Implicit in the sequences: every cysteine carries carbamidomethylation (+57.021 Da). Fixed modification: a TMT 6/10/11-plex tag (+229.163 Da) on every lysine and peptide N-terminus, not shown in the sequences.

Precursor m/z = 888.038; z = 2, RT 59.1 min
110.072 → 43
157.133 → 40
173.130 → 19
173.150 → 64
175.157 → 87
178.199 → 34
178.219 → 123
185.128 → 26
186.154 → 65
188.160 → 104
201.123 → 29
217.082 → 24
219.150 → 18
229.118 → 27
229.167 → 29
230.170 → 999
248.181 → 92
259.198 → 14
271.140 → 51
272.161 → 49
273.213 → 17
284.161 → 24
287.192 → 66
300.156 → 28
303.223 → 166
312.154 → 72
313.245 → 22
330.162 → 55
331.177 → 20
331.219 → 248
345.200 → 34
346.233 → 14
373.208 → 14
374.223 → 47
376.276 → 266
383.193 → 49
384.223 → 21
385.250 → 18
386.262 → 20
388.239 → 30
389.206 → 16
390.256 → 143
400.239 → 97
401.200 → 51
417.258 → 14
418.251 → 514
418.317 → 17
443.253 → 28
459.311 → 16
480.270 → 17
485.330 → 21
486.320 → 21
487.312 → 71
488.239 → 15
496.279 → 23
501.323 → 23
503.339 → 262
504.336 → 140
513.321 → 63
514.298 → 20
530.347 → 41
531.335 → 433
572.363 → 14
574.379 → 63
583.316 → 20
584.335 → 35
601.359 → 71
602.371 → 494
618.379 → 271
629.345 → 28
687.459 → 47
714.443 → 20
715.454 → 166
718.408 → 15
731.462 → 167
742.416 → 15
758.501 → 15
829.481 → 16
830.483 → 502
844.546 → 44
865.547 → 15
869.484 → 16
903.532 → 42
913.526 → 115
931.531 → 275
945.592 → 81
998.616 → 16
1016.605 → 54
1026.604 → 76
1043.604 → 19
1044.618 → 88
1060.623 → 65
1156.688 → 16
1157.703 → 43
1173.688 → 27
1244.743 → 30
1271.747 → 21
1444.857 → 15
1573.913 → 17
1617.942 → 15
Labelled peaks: 230.170 is intact tag, 418.251 is b2, 830.483 is b6, 602.371 is b4, 531.335 is b3, 931.531 is b7, 618.379 is y3, 376.276 is y1, 503.339 is a3, 331.219 is b1, 731.462 is y4, 715.454 is b5, 303.223 is a1, 390.256 is a2, 504.336 is y2, 913.526 is b7-H2O, 400.239 is b2-H2O, 1044.618 is b8, 945.592 is y6, 1026.604 is b8-H2O, 487.312 is y2-NH3, 1060.623 is y7, 513.321 is b3-H2O, 574.379 is a4, 272.161 is int SIA, 687.459 is a5, 844.546 is y5, 1157.703 is b9, 903.532 is a7, 157.133 is int IA-CO, 1244.743 is y9, 201.123 is int SI, 443.253 is int IDTI, 300.156 is int AID, 229.118 is int ID, 185.128 is int IA, 217.082 is int DT, 1271.747 is b10, 173.130 is int SI-CO, 1043.604 is y7-NH3, 1156.688 is y8-NH3, 1444.857 is y11
Rank 1: TSIAIDTIINQK
Confidence: very high
Also possible: none close
Mods: only the fixed ones
Calculated monoisotopic mass: 1774.0606 Da
Bond coverage: 11 of 11
Protein match: ATP synthase F(1) complex subunit alpha, mitochondrial (Atp5f1a, Q03265)
Measured neutral mass: 1774.061 Da

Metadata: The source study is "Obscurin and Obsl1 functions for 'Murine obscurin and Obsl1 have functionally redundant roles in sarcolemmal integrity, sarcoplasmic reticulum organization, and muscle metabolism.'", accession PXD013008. Material from Mus musculus was analysed. Conditions of this sample: run type: fraction series; material: soleus muscle. Peptides were generated by digestion with trypsin. The peptide ions were fragmented by HCD; the mass spectrometer was LTQ Orbitrap Elite.